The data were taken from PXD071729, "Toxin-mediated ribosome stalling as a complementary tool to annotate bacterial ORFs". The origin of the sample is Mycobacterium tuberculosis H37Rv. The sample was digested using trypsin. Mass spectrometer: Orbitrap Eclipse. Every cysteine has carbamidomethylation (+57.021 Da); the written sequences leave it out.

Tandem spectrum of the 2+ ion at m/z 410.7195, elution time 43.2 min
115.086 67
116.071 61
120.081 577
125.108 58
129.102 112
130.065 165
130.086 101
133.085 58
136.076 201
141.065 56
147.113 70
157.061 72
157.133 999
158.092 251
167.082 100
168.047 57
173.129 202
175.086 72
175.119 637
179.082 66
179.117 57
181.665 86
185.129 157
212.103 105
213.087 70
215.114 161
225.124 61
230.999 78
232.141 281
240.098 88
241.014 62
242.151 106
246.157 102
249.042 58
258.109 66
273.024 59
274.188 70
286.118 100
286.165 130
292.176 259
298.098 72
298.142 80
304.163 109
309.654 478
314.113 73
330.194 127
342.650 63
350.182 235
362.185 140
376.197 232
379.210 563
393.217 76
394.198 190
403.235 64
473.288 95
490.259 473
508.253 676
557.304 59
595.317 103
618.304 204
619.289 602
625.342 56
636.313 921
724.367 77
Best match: ALQEFGR (confident)
Mods: none
Elemental formula: C36H57N11O11
Mass error: +0.7 ppm
Share of listed intensity explained: 58%
Backbone bonds with an ion: 5 of 6
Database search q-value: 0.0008
Order not shown by the fragments: A1-L2
Fragment assignments: y1+ 175.119, y2+ 232.141, y3+ 379.210, y4+ 508.253, y5+ 636.313, b2+ 185.129, y1-NH3+ 158.092, y2-NH3+ 215.114, y3-NH3+ 362.185, y5-H2O+ 618.304, y5-NH3+ 619.289, y5-H2O++ 309.654, a2+ 157.133, internal QE-H2O 240.098, internal LQ 242.151, internal QE 258.109, immonium F 120.081